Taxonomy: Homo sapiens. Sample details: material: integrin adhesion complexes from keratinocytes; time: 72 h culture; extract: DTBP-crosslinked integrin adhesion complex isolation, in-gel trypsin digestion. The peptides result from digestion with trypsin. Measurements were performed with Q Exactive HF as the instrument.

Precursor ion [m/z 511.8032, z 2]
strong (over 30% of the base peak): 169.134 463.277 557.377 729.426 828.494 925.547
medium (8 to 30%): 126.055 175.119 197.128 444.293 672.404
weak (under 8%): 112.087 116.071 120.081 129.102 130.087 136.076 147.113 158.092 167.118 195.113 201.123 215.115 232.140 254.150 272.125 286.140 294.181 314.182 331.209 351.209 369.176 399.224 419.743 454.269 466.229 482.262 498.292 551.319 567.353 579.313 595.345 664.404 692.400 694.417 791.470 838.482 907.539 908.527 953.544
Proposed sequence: PPVGDLLVGR, very strong, 99%
Mods: none; Molecular formula: C46H79N13O13; Calculated monoisotopic mass: 1021.5920 Da; Precursor error: -0.2 ppm; Cleavages seen: 9 of 9; From protein: Laminin subunit beta-3 (LAMB3, Q13751); Location: 28-37; Neutral mass: 1021.592 Da; Termini: one end was not made by the enzyme
Peak identities: R-NH3 immonium 112.087; y1-NH3 158.092; a2 167.118; int PV-CO 169.134; y1 175.119; b2 195.113; int PV 197.128; y2-NH3 215.115; y2 232.140; int PVG 254.150; int VGD 272.125; int GDL 286.140; b3 294.181; y3-NH3 314.182; y3 331.209; int PVGD 369.176; int GDLL 399.224; y4 444.293; y9-H2O²⁺ 454.269; y9²⁺ 463.277; b5 466.229; int PVGDL 482.262; a6 551.319; y5 557.377; b6 579.313; int PVGDLL 595.345; a7 664.404; y6 672.404; b7 692.400; y7 729.426; b8 791.470; y8 828.494; y9-H2O 907.539; y9-NH3 908.527; y9 925.547